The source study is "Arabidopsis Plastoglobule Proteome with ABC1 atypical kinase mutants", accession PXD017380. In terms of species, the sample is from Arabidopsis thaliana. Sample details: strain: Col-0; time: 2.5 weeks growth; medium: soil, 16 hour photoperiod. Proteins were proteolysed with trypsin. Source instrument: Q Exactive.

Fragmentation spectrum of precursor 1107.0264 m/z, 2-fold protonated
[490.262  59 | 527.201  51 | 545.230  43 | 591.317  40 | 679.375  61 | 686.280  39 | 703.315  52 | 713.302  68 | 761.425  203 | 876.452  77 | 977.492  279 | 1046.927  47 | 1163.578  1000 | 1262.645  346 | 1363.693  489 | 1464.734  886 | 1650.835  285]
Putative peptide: ESSTGTWTTVWTDGLTSLDR
Conf.: near certain
PTMs: none
Molecular formula: C95H145N25O36
Matched intensity: 92%
Cleavage: one end was not made by the enzyme
Fragment matches:
- 490.262: y4
- 591.317: y5
- 761.425: y7
- 876.452: y8
- 977.492: y9
- 1163.578: y10
- 1262.645: y11
- 1363.693: y12
- 1464.734: y13
- 1650.835: y14
- 545.230: b6-H2O